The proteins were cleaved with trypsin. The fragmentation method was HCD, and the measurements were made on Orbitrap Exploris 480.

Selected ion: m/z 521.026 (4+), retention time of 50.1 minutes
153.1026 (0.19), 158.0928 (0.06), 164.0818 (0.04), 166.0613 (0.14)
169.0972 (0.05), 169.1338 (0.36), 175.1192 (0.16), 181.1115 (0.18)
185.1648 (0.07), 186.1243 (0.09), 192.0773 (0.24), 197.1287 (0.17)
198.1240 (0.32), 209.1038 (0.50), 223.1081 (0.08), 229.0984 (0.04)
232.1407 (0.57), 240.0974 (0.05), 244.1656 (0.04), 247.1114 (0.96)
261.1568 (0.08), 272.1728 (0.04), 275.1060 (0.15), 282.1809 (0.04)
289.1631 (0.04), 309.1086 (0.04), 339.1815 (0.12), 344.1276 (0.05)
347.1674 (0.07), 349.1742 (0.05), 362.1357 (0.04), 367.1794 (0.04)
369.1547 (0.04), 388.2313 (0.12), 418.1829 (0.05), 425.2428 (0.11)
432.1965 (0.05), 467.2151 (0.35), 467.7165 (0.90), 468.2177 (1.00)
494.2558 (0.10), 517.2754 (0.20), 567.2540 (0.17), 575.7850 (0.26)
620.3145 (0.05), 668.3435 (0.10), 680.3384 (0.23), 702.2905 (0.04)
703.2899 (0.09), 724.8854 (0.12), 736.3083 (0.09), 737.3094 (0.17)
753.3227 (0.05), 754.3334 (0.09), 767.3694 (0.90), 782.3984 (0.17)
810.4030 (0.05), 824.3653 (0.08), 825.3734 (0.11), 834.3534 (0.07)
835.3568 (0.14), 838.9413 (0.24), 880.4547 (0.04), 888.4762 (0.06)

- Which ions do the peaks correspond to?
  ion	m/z
y1 +R	175.12
y2 +P	272.17
y9 2+	494.26
y10 2+ +Y	575.79
y11 2+ +K[Carbamidomethyl]	668.34
y12 2+ +L	724.89
y13 2+ +D	782.40
y14 2+ +L	838.94
y15 2+ +V	888.48
b2 +AH	209.10
y1-NH3	158.09
a2	181.11

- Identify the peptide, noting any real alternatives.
  AHPVLDLK[Carbamidomethyl]YSSPSSNRPR
Probability correct: 0.90

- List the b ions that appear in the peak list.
  b2.